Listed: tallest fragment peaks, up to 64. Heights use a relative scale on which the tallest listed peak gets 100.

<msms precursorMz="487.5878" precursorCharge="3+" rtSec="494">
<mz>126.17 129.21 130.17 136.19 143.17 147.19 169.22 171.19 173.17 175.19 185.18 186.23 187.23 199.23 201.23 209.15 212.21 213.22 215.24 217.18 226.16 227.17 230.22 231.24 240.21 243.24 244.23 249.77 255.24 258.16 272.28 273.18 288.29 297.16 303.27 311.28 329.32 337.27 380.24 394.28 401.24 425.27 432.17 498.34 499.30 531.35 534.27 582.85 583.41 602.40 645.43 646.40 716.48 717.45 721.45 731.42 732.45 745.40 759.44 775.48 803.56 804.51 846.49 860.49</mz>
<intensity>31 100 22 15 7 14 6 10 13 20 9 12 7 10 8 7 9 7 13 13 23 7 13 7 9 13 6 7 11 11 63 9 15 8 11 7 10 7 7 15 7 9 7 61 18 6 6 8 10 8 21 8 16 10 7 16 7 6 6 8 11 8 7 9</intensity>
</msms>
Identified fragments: 169.22 b(2); 175.19 y(1); 201.23 y(3)++; 249.77 y(4)++; 255.24 y(2)-NH3; 272.28 y(2); 297.16 b(3); 394.28 b(4); 401.24 y(3); 498.34 y(4); 499.30 y(4) M+1; 534.27 y(9)++; 582.85 y(10)++; 721.45 b(7)
Proposed peptide: (pyro)-QGKPPTENKPEPR (very strong)
Calculated mass: 1459.7419 Da | Precursor mass error: -0.3 ppm | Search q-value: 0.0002 | From protein: Eukaryotic translation initiation factor 4B (LOC409560, A0A7M7MKE6) | Protein positions: 291-303 | Species: Apis mellifera | Observed mass: 1459.742 Da | Residues whose order the peaks leave open: Q1-G2, P5-E7, N8-K9

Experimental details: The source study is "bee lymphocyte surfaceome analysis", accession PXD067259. Taxonomy: Apis mellifera. The sample: material: hemocytes; extract: cell-surface tryptic shaving peptides. Proteolysis: trypsin. Note that the data were acquired on Orbitrap Exploris 240 with HCD fragmentation. The fragment scans are low resolution (about ±0.5 m/z).